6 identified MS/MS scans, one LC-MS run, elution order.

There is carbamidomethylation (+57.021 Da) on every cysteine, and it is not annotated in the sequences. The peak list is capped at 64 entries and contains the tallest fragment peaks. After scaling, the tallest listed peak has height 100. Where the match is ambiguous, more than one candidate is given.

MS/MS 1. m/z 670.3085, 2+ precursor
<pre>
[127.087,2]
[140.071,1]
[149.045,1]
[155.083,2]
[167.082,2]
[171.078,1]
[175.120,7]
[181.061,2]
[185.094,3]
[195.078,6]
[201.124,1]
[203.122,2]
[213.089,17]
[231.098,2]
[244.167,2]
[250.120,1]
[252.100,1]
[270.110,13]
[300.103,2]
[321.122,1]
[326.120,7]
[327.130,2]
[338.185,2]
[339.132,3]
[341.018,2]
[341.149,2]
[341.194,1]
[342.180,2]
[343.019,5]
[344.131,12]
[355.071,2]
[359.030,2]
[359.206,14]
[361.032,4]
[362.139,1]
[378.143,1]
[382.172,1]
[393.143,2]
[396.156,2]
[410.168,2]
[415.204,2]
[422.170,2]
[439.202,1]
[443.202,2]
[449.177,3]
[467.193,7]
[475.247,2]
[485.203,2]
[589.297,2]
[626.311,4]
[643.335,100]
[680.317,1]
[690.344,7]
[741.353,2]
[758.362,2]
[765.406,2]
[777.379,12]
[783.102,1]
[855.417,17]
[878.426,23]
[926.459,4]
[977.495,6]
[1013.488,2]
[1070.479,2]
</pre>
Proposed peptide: GPDGSAPDPAHYR, 0.99
PTMs: none
Backbone bonds with an ion: 10 of 12
Stretches of unproven order: G1-P2, P9-A10
Fragment matches: 175.120 y1, 338.185 y2, 475.247 y3, 643.335 y5, 758.362 y6, 855.417 y7, 926.459 y8, 1013.488 y9, 155.083 b2, 270.110 b3, 327.130 b4, 485.203 b6, 626.311 y5-NH3, 252.100 b3-H2O, 396.156 b5-H2O, 467.193 b6-H2O, 127.087 a2, 185.094 int. PD-CO, 213.089 int. PD

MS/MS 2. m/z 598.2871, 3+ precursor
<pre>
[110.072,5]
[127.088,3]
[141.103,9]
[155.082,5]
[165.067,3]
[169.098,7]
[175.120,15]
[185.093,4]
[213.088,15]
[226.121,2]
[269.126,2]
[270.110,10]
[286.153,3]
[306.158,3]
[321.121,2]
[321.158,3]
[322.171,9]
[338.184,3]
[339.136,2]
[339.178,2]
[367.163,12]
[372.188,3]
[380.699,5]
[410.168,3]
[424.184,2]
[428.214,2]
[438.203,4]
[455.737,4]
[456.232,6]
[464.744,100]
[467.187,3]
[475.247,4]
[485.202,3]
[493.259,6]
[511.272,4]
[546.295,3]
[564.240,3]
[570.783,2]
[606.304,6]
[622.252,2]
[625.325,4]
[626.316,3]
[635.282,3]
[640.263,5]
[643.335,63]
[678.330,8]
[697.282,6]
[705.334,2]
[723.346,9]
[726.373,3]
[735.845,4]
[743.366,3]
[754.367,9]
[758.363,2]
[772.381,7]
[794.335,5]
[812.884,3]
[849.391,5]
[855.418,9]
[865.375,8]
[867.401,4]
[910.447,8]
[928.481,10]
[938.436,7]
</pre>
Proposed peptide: APGPDGSAPDPAHYRER, 0.99
PTMs: none
Backbone bonds with an ion: 9 of 16
Stretches of unproven order: A1-P2, G6-S7, P9-D10, P11-A12, H13-E16
Fragment matches: 175.120 y1, 380.699 y5^2+, 928.481 y7, 464.744 y7^2+, 570.783 y9^2+, 606.304 y10^2+, 678.330 y12^2+, 735.845 y13^2+, 812.884 y15^2+, 169.098 b2, 226.121 b3, 438.203 b5, 865.375 b10, 286.153 y2-H2O, 743.366 y5-NH3, 372.188 y5-NH3^2+, 455.737 y7-H2O^2+, 456.232 y7-NH3^2+, 564.240 b7-H2O, 635.282 b8-H2O, 141.103 a2, 127.088 int. PG-CO, 155.082 int. PG, 185.093 int. PD-CO, 213.088 int. PD, 270.110 int. GPD, 306.158 int. PAH, 367.163 int. PGPD, 424.184 int. PGPDG, 625.325 int. PAHYR, 754.367 int. PAHYRE, 110.072 immonium H

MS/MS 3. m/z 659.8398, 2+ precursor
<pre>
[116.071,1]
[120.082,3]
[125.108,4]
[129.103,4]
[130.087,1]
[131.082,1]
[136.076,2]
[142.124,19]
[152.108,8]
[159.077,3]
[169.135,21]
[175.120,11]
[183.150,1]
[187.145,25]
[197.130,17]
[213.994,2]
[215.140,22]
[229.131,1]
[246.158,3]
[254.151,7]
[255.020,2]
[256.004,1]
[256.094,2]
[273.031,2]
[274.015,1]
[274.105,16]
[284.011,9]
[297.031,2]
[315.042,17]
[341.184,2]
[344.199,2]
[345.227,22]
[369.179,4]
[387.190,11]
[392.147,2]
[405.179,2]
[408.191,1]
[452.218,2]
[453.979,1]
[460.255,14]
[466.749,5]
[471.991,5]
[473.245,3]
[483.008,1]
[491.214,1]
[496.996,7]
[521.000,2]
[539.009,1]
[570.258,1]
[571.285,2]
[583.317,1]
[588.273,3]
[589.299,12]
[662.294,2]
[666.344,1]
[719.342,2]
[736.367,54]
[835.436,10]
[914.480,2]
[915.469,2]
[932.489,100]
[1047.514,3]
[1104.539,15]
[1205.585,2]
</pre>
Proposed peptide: LTGDPVFEDVAR, 0.99
PTMs: none
Backbone bonds with an ion: 11 of 11
Stretches of unproven order: none
Fragment matches: 175.120 y1, 246.158 y2, 345.227 y3, 460.255 y4, 589.299 y5, 736.367 y6, 835.436 y7, 932.489 y8, 466.749 y8^2+, 1047.514 y9, 1104.539 y10, 1205.585 y11, 215.140 b2, 387.190 b4, 583.317 b6, 229.131 y2-NH3, 571.285 y5-H2O, 719.342 y6-NH3, 914.480 y8-H2O, 915.469 y8-NH3, 197.130 b2-H2O, 254.151 b3-H2O, 369.179 b4-H2O, 187.145 a2, 131.082 int. TG-CO, 159.077 int. TG, 256.094 int. TGD-H2O, 274.105 int. TGD, 344.199 int. PVF, 392.147 int. FED, 473.245 int. PVFE, 491.214 int. VFED, 588.273 int. PVFED, 120.082 immonium F

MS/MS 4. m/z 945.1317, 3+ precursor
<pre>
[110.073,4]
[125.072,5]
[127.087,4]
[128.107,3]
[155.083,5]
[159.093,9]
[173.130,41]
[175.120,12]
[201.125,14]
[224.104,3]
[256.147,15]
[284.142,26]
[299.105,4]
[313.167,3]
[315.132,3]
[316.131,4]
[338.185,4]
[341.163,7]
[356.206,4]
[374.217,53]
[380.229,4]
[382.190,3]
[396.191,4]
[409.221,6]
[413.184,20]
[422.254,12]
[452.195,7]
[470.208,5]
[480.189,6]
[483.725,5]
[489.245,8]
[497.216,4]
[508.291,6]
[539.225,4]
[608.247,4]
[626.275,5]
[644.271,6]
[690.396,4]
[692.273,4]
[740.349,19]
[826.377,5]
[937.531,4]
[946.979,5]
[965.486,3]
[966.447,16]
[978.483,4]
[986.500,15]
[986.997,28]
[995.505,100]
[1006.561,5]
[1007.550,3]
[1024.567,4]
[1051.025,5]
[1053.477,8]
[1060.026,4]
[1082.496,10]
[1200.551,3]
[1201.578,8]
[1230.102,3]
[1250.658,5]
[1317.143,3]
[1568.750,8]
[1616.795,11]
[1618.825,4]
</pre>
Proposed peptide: TVSSGPWEPPARPGTLFSPENHDQAR, 0.99
PTMs: none
Backbone bonds with an ion: 13 of 25
Stretches of unproven order: T1-V2, G5-W7, P10-R12, P13-L16, P19-E20, N21-H22, Q24-A25
Fragment matches: 175.120 y1, 374.217 y3, 489.245 y4, 740.349 y6, 966.447 y8, 483.725 y8^2+, 1053.477 y9, 1200.551 y10, 1568.750 y14, 946.979 y17^2+, 995.505 y18^2+, 1060.026 y19^2+, 1230.102 y22^2+, 1317.143 y24^2+, 201.125 b2, 356.206 y3-H2O, 986.500 y18-H2O^2+, 986.997 y18-NH3^2+, 1051.025 y19-H2O^2+, 826.377 b8-H2O, 173.130 a2, 127.087 int. GP-CO, 155.083 int. GP, 256.147 int. PW-CO, 284.142 int. PW, 315.132 int. DQA, 316.131 int. WE, 341.163 int. GPW, 413.184 int. PWE, 422.254 int. PPAR, 452.195 int. HDQA, 470.208 int. GPWE, 110.073 immonium H, 159.093 immonium W

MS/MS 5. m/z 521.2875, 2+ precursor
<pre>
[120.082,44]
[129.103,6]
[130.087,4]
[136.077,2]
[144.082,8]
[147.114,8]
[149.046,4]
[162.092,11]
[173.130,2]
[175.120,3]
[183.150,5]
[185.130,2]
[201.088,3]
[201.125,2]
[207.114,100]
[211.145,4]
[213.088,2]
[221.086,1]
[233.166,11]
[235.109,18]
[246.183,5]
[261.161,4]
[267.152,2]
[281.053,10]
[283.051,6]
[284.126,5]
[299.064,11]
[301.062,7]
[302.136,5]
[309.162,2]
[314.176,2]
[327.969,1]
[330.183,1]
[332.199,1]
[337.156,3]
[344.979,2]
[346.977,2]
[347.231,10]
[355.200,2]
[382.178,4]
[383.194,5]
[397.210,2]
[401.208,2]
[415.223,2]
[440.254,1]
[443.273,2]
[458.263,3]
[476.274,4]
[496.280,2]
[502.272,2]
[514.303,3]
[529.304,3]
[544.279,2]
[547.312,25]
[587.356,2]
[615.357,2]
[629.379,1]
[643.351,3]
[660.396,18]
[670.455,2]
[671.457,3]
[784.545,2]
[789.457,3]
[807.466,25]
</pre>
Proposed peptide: SFFLAETVK, 0.99
PTMs: none
Backbone bonds with an ion: 7 of 8
Stretches of unproven order: S1-F2
Fragment matches: 147.114 y1, 246.183 y2, 347.231 y3, 476.274 y4, 547.312 y5, 660.396 y6, 807.466 y7, 235.109 b2, 382.178 b3, 129.103 y1-H2O, 130.087 y1-NH3, 458.263 y4-H2O, 529.304 y5-H2O, 789.457 y7-H2O, 207.114 a2, 173.130 int. TV-CO, 185.130 int. LA, 201.088 int. AE, 201.125 int. TV, 233.166 int. FL-CO, 261.161 int. FL, 284.126 int. AET-H2O, 302.136 int. AET, 314.176 int. LAE, 332.199 int. FLA, 401.208 int. AETV, 415.223 int. LAET, 120.082 immonium F

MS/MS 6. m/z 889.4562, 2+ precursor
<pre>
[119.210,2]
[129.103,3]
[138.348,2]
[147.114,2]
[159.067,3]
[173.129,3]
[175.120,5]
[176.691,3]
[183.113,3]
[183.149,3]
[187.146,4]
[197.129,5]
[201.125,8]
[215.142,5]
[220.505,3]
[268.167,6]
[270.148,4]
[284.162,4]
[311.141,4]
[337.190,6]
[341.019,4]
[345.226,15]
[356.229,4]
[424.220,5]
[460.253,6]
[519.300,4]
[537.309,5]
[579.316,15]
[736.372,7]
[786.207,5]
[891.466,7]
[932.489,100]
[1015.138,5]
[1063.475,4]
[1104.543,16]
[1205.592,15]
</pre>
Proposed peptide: ATLSSLTGDPVFEDVAR, 0.90
PTMs: none
Backbone bonds with an ion: 7 of 16
Stretches of unproven order: A1-L6, G8-D9, P10-V11, F12-E13, V15-A16
Fragment matches: 175.120 y1, 345.226 y3, 460.253 y4, 736.372 y6, 932.489 y8, 1104.543 y10, 1205.592 y11, 268.167 b3-H2O, 173.129 int. LS-CO, 183.113 int. LS-H2O, 187.146 int. TL-CO, 197.129 int. PV, 201.125 int. LS, 215.142 int. TL

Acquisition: This sample is of Homo sapiens origin. Peptides were fragmented with HCD.